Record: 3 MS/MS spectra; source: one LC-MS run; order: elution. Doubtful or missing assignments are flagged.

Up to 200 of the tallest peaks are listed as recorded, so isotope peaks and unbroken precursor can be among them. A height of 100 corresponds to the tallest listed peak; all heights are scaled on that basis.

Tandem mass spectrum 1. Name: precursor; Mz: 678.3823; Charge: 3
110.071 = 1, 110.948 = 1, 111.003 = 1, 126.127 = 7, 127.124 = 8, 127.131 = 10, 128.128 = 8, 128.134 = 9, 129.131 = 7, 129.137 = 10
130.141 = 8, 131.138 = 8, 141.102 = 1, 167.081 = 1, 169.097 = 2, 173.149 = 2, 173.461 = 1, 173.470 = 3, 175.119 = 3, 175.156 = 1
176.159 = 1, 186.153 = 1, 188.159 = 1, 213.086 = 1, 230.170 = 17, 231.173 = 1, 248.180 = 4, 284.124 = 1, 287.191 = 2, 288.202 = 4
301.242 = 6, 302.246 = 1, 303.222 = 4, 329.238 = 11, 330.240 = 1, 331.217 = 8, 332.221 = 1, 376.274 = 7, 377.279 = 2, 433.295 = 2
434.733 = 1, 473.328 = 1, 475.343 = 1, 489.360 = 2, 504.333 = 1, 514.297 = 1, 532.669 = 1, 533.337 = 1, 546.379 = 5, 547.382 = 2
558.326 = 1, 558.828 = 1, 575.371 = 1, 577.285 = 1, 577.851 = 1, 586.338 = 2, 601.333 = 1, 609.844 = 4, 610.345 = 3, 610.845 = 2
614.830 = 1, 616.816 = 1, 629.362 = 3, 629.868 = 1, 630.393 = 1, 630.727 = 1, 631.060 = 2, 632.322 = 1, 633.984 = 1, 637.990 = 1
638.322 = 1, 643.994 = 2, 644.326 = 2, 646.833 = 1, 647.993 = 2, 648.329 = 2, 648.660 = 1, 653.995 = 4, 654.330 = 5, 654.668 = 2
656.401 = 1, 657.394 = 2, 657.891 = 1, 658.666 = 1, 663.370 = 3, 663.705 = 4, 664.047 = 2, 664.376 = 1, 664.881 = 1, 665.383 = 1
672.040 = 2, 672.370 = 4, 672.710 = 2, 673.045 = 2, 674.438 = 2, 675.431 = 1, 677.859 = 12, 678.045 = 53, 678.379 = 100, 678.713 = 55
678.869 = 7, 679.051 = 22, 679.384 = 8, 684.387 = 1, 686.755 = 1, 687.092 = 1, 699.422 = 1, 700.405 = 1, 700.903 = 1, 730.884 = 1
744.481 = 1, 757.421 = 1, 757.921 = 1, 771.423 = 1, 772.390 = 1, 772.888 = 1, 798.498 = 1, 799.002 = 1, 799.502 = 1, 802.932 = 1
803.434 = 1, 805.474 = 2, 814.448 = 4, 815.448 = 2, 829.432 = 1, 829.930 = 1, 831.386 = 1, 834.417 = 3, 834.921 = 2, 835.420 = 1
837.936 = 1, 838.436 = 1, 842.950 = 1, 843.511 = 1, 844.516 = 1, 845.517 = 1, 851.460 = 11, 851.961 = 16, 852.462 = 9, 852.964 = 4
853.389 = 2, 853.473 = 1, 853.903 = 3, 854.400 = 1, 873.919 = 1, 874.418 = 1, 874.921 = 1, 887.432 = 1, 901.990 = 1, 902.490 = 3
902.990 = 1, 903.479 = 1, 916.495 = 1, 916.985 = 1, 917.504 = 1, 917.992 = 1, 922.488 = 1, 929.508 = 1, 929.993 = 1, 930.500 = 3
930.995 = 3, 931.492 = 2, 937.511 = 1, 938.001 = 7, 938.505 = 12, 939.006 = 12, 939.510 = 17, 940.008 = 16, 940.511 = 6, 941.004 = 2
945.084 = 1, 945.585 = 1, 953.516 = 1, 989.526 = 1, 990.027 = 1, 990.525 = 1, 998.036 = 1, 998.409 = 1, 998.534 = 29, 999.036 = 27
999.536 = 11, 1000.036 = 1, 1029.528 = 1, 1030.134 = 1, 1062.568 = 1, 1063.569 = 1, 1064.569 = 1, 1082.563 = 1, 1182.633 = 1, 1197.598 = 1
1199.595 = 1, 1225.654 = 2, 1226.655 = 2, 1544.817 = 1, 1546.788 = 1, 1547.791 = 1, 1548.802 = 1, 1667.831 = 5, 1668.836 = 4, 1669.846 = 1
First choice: [TMT6plex]-TPSALDREQMQGLK[TMT6plex] via the M+1 peak
Certainty: 0.99
Identified fragments:
376.274 → y1
489.360 → y2
546.379 → y3
674.438 → y4
805.474 → y5
1062.568 → y7
609.844 → y8^2
802.932 → y12^2
851.460 → y13^2
331.217 → b1
586.338 → b4
699.422 → b5
814.448 → b6
772.390 → b12^2
601.333 → y8-NH3^2
842.950 → y13-NH3^2
953.516 → b7-NH3
1082.563 → b8-NH3
303.222 → a1
672.040 → precursor-H2O^3
672.370 → precursor-NH3^3
678.045 → precursor^3
230.170 → cleaved tag
126.127 → reporter ion
127.124 → reporter ion
127.131 → reporter ion
128.128 → reporter ion
128.134 → reporter ion
129.131 → reporter ion
129.137 → reporter ion
130.141 → reporter ion
131.138 → reporter ion
231.173 → cleaved tag+i
332.221 → b1+i
377.279 → y1+i
547.382 → y3+i
610.345 → y8^2+i
610.845 → y8^2+2i
672.710 → precursor-NH3^3+i
673.045 → precursor-NH3^3+2i
678.379 → precursor^3+i
678.713 → precursor^3+2i
679.051 → precursor^3+3i
772.888 → b12^2+i
803.434 → y12^2+i
815.448 → b6+i
851.961 → y13^2+i
852.462 → y13^2+2i
852.964 → y13^2+3i
1063.569 → y7+i
1064.569 → y7+2i

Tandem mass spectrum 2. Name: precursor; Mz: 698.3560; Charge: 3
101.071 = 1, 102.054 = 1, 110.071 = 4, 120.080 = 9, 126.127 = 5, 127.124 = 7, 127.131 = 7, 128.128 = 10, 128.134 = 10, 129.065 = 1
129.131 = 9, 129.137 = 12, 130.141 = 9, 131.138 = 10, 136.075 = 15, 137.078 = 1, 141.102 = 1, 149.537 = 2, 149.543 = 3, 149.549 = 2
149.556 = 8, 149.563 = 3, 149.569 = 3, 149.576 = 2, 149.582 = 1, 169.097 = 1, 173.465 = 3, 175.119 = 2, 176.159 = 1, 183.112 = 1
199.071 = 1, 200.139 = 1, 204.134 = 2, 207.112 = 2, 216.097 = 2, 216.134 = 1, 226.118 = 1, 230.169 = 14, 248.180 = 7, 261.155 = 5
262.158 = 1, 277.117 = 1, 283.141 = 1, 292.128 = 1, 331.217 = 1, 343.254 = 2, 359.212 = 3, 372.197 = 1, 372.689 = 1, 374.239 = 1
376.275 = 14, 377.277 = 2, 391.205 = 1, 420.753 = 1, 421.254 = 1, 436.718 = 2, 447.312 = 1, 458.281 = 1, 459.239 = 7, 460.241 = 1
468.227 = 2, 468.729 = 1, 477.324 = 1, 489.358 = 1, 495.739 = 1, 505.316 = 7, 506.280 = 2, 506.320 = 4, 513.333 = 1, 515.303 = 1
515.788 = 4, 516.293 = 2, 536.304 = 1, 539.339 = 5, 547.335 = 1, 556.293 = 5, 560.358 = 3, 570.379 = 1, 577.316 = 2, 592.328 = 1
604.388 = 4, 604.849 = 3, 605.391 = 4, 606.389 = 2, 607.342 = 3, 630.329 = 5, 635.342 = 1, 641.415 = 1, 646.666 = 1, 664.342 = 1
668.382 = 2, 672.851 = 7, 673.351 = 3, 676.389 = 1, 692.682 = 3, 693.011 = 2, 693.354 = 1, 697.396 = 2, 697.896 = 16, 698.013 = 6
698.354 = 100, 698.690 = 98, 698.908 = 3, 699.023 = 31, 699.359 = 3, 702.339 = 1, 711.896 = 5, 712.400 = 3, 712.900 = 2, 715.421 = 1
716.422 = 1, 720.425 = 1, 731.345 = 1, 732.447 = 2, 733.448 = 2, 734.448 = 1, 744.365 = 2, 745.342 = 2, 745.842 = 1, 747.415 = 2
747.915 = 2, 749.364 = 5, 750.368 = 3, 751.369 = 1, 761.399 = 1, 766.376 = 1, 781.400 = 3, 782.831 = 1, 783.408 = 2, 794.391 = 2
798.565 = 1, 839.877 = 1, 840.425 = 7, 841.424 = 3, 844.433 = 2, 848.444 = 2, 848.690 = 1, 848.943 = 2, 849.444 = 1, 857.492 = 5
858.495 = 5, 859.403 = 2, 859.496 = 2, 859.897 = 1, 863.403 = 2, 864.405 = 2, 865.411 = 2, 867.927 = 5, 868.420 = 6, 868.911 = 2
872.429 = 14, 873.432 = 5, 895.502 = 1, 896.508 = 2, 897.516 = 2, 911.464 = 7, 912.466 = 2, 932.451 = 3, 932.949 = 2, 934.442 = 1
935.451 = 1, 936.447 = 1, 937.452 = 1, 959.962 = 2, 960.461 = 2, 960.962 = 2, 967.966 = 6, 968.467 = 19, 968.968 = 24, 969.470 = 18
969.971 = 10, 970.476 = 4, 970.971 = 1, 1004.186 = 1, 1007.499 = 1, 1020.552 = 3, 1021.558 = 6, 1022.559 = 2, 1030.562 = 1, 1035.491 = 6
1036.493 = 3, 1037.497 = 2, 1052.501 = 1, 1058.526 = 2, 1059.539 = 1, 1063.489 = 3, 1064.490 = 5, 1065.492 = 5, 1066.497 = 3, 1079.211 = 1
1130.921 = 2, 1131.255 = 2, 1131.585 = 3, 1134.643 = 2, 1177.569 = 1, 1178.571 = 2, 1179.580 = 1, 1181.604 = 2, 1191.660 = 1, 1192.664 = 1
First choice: no confident match

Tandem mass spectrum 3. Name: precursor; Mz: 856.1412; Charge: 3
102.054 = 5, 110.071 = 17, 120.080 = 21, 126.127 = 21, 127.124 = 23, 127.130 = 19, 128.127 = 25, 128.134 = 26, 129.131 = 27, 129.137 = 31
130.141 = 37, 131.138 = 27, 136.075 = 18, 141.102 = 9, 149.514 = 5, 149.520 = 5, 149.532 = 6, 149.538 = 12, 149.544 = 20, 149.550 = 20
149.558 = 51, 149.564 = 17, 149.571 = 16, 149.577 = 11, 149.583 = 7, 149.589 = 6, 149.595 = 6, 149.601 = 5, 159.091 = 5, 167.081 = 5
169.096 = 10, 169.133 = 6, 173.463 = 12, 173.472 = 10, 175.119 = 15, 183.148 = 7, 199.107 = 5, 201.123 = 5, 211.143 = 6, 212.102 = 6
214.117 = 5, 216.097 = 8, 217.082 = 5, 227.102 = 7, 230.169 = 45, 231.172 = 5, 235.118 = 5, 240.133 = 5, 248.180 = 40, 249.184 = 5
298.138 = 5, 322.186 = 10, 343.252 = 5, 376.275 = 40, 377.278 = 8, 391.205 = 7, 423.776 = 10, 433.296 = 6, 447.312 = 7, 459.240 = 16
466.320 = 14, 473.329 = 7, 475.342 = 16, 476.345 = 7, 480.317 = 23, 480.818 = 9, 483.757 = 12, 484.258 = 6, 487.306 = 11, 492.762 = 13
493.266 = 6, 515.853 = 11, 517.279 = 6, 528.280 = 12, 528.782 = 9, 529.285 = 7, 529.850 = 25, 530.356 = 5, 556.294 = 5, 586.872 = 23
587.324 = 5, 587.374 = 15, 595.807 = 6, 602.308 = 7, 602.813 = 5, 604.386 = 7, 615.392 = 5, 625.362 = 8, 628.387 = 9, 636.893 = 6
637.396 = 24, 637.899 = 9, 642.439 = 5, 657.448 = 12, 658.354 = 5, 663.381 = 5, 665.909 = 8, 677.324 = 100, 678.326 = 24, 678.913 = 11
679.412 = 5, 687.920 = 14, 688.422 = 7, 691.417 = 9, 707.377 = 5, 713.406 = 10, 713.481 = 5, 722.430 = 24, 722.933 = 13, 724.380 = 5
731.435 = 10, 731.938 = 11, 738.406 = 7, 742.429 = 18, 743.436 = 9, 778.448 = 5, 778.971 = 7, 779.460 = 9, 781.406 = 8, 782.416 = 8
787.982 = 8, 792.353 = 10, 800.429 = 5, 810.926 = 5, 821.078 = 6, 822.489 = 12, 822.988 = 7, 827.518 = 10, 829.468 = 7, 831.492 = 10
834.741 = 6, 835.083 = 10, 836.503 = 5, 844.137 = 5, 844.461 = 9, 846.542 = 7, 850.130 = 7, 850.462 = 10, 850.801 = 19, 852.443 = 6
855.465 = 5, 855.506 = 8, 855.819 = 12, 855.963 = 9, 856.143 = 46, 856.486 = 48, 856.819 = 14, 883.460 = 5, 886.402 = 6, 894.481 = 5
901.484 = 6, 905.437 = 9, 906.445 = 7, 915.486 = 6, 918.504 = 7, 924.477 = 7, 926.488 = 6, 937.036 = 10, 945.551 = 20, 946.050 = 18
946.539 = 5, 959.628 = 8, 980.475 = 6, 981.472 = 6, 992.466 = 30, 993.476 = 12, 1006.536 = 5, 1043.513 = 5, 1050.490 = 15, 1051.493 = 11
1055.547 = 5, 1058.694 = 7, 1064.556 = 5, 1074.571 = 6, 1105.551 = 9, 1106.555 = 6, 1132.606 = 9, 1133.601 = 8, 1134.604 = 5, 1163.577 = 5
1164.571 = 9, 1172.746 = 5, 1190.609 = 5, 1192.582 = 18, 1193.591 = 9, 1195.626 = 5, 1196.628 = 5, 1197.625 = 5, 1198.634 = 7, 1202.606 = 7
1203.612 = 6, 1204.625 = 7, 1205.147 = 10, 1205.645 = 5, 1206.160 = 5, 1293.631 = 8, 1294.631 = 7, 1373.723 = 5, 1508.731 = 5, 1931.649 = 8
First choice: [TMT6plex]-K[TMT6plex]TGTLVNTTSLSIDPEEFR
Certainty: 0.99
Identified fragments:
175.119 → y1
322.186 → y2
677.324 → y5
792.353 → y6
905.437 → y7
992.466 → y8
1105.551 → y9
1192.582 → y10
1293.631 → y11
1508.731 → y13
846.542 → b4
423.776 → b4^2
959.628 → b5
480.317 → b5^2
1058.694 → b6
529.850 → b6^2
1172.746 → b7
586.872 → b7^2
637.396 → b8^2
687.920 → b9^2
731.435 → b10^2
787.982 → b11^2
831.492 → b12^2
945.551 → b14^2
628.387 → b8-H2O^2
678.913 → b9-H2O^2
722.430 → b10-H2O^2
778.971 → b11-H2O^2
779.460 → b11-NH3^2
822.489 → b12-H2O^2
937.036 → b14-NH3^2
850.130 → precursor-H2O^3
856.143 → precursor^3
102.054 → Imm-E
120.080 → Imm-F
230.169 → cleaved tag
126.127 → reporter ion
127.124 → reporter ion
127.130 → reporter ion
128.127 → reporter ion
128.134 → reporter ion
129.131 → reporter ion
129.137 → reporter ion
130.141 → reporter ion
131.138 → reporter ion
231.172 → cleaved tag+i
480.818 → b5^2+i
530.356 → b6^2+i
587.374 → b7^2+i
637.899 → b8^2+i
678.326 → y5+i
679.412 → b9-H2O^2+i
688.422 → b9^2+i
722.933 → b10-H2O^2+i
731.938 → b10^2+i
822.988 → b12-H2O^2+i
850.462 → precursor-H2O^3+i
850.801 → precursor-H2O^3+2i
906.445 → y7+i
946.050 → b14^2+i
993.476 → y8+i
1106.555 → y9+i
1193.591 → y10+i
1294.631 → y11+i

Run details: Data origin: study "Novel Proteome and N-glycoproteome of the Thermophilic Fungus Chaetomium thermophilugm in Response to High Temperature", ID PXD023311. Sample source (organism): Thermochaetoides thermophila. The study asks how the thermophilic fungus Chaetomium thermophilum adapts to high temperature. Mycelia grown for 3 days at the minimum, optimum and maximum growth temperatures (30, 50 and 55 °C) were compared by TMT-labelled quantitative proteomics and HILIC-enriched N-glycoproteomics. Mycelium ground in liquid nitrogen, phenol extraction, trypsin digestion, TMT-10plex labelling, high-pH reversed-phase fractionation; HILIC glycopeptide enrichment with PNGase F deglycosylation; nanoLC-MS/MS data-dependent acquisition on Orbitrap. Recorded for this sample: strain: CGMCC 3.17990; material: mycelium; medium: CCM medium; time: 3 days growth; temperature: 30, 50 and 55 °C mixed in one TMT set; fraction: 6. The protease used was trypsin. Note that the data were acquired on Q Exactive Plus with HCD fragmentation.